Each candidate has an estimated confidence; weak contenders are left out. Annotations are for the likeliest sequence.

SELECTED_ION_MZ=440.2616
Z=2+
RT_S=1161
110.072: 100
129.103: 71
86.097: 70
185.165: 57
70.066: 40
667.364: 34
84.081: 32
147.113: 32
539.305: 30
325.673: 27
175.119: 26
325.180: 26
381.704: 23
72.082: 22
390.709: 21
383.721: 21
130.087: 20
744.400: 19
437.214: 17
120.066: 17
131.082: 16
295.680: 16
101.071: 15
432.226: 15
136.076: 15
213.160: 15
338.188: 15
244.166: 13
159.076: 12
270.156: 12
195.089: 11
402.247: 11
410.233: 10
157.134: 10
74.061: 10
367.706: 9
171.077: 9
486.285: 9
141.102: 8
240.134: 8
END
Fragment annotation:
m/z 175.119: y1 +R
m/z 402.247: y3 +NI
m/z 539.305: y4 +H
m/z 270.156: y4^2
m/z 667.364: y5 +Q
m/z 383.721: y6^2 +V
m/z 213.160: b2 +IV
m/z 325.673: y5-NH3^2
m/z 185.165: a2
m/z 72.082: imm. V
m/z 86.097: imm. L/I
m/z 101.071: imm. Q
m/z 110.072: imm. H
Proposed sequence: IVQHNIR
Probability: 99%
Chemical formula: C38H66N14O10 | Monoisotopic mass: 878.5086 Da | Precursor mass error: +0.0 ppm | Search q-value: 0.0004 | Protein: PCI domain-containing protein (Esi_0013_0142, D8LEC4) | Position in protein: 342-348 | Organism: Ectocarpus siliculosus | Order not fixed by the main ion series: N5-I6

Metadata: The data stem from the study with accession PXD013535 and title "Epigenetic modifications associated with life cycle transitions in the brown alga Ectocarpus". The sample derives from Ectocarpus siliculosus. Protein digestion was performed with trypsin. These are HCD spectra acquired on Q Exactive HF-X.